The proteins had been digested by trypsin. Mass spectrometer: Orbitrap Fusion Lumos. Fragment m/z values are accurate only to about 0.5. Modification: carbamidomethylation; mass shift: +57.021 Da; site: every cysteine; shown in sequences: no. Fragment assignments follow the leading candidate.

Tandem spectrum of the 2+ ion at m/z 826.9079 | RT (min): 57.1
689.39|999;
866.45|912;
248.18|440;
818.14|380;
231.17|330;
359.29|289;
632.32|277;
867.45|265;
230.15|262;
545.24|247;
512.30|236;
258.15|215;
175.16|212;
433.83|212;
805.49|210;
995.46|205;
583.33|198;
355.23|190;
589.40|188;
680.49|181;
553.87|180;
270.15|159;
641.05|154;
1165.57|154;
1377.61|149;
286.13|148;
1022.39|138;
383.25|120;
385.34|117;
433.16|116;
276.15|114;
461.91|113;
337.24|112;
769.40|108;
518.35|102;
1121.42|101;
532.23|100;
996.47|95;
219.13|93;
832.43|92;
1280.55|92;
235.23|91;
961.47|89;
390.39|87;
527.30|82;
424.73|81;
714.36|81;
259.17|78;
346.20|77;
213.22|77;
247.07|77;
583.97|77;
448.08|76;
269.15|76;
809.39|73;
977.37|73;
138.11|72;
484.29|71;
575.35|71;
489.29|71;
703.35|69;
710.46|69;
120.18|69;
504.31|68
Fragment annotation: [(120.18, "immonium F"), (175.16, "y1"), (248.18, "a2"), (258.15, "b2-H2O"), (270.15, "y2-H2O"), (276.15, "b2"), (355.23, "b3-H2O"), (359.29, "y3"), (385.34, "y7^2"), (424.73, "y8-H2O^2"), (433.83, "y8^2"), (489.29, "y9-H2O^2"), (527.30, "b5-H2O"), (545.24, "b5"), (575.35, "y5"), (583.33, "y11^2"), (632.32, "y6"), (641.05, "y12^2"), (680.49, "y13-H2O^2"), (689.39, "y13^2"), (769.40, "y7"), (818.14, "parent-H2O^2"), (866.45, "y8"), (867.45, "y8 isotope"), (977.37, "y9-H2O"), (995.46, "y9"), (996.47, "y9 isotope"), (1165.57, "y11"), (1280.55, "y12"), (1377.61, "y13")]
Sequence: QFPDGIEPHGTDALR (99%)
PTMs: none
Calculated mass: 1651.7954 Da
Precursor mass error: +3.5 ppm
Bond coverage: 11 of 14
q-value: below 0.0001